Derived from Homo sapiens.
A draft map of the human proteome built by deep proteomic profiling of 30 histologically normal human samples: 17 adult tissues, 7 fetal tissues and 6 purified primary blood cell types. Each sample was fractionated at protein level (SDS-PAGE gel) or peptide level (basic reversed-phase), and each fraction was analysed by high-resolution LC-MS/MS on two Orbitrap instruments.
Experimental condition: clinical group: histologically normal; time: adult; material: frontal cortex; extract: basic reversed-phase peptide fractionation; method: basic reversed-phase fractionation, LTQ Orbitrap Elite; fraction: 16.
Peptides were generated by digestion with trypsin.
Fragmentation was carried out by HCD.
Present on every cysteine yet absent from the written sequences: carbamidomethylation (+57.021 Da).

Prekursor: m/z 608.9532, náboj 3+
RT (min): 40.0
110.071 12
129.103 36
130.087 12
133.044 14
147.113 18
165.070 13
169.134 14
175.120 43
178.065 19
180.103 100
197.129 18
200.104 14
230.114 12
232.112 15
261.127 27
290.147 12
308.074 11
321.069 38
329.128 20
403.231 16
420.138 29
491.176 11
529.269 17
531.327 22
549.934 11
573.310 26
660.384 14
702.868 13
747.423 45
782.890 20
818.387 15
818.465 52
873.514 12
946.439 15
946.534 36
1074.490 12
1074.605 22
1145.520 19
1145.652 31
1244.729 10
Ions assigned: immonium C(cam) at 133.044, y1 at 175.120, b2-CH4SO at 197.129, b2 at 261.127, y2 at 290.147, y3 at 403.231, y9-NH3²⁺ at 529.269, y4 at 531.327
First choice: IM(+15.99)CCVAQQASEKIDR
Confidence: 90%
Modifications: oxidation on M2
Calculated monoisotopic mass: 1823.8328 Da
Precursor mass error: +2.7 ppm
Intensity explained: 19%
Protein match: Tubulin-specific chaperone D (TBCD, Q9BTW9)
Location: 902-916
Residues whose order the peaks leave open: I1-M2, C3-E11